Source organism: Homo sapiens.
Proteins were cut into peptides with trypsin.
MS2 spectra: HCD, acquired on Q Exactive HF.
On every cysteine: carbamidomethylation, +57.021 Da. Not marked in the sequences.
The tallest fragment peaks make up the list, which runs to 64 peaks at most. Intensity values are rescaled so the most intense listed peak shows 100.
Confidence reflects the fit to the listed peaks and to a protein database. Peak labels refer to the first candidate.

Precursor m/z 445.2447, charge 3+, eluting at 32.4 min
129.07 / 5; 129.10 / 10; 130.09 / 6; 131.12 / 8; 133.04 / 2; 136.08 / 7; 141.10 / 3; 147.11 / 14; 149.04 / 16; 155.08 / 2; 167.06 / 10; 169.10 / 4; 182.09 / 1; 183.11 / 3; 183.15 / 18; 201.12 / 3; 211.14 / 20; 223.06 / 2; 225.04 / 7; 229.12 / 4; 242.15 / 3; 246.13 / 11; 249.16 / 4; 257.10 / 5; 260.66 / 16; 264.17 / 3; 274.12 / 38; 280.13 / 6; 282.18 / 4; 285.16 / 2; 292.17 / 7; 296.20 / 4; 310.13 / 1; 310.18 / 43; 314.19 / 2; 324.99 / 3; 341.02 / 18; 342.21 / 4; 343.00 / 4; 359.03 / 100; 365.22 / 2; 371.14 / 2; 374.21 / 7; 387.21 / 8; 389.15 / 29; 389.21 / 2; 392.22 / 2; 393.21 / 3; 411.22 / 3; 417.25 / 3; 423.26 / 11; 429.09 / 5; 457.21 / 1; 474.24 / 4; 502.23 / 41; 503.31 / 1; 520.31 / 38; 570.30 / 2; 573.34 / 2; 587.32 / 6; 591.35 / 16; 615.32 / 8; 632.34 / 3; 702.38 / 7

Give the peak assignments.
y1	147.11
y2	310.18
y3	423.26
y4	520.31
y4++	260.66
y5	591.35
b2	274.12
b3	387.21
b4	502.23
b5	615.32
y1-H2O	129.10
y1-NH3	130.09
y2-H2O	292.17
y6-NH3	702.38
a2	246.13
a4	474.24
a5	587.32
internal AP-CO	141.10
internal AP	169.10
internal PL-CO	183.15
internal LD-CO	201.12
internal PL	211.14
internal LD	229.12
internal LQ	242.15
internal APL	282.18
internal PLY	374.21
internal CLD	389.15
imm. C(cam)	133.04
imm. Y	136.08

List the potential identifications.
ICLDLQAPLYK (near certain, 99%)